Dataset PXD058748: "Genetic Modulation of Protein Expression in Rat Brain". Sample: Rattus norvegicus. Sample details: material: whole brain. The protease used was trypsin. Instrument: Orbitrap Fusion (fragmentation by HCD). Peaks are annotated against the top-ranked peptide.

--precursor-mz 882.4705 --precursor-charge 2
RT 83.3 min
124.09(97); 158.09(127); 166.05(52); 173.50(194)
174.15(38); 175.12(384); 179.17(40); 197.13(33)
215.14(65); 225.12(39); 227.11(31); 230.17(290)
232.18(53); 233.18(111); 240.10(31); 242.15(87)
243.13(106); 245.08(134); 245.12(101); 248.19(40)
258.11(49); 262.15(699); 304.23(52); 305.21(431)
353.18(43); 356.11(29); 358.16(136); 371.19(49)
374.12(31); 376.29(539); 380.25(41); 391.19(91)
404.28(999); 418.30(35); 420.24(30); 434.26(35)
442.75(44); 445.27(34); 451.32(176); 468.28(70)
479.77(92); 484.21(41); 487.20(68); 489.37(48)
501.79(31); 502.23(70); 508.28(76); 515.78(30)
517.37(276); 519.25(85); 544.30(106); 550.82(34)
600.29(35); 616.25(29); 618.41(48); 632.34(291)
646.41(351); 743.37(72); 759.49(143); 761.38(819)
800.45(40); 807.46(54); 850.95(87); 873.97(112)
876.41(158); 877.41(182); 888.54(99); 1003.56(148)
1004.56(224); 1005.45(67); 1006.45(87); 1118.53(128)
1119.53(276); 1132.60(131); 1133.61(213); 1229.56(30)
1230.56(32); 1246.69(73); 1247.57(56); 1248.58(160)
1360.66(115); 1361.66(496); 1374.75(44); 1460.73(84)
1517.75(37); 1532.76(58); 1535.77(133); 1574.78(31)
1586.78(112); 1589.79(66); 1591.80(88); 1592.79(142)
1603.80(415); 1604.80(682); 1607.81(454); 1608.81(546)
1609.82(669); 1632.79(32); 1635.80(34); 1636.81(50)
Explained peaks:
175.12  y1 +R
262.15  y2 +S
391.19  y3 +E
519.25  y4 +Q
632.34  y5 +L
761.38  y6 +E
876.41  y7 +D
1005.45  y8 +E
1118.53  y9 +L
1247.57  y10 +E
1360.66  y11 +L
404.28  b1 +(+304.21)-V
517.37  b2 +L
646.41  b3 +E
759.49  b4 +L
888.54  b5 +E
1003.56  b6 +D
1132.60  b7 +E
158.09  y1-17
245.12  y2-17
502.23  y4-17
743.37  y6-18
1229.56  y10-18
376.29  a1
489.37  a2
618.41  a3
215.14  LE-28 internal
225.12  LE-18 internal
240.10  QE-18 internal
242.15  LQ internal
243.13  LE internal
245.08  ED internal
258.11  QE internal
353.18  ELQ-18 internal
356.11  EDE-18 internal
358.16  LED internal
371.19  ELQ internal
374.12  EDE internal
487.20  ELED internal
305.21  intact tag
1230.56  y10-18 iso1
Proposed peptide: (+304.21)-VLELEDELQESR
Confidence in the match: very strong, 99%
Other candidates: none
PTMs: a TMTpro tag on the N-terminus
Monoisotopic mass: 1762.9273 Da
Mass error: -0.5 ppm
Share of listed intensity explained: 49%
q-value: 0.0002
Protein match: Golgin A3 (Golga3, D3ZLD5)
Organism: Rattus norvegicus
Order not fixed by the main ion series: none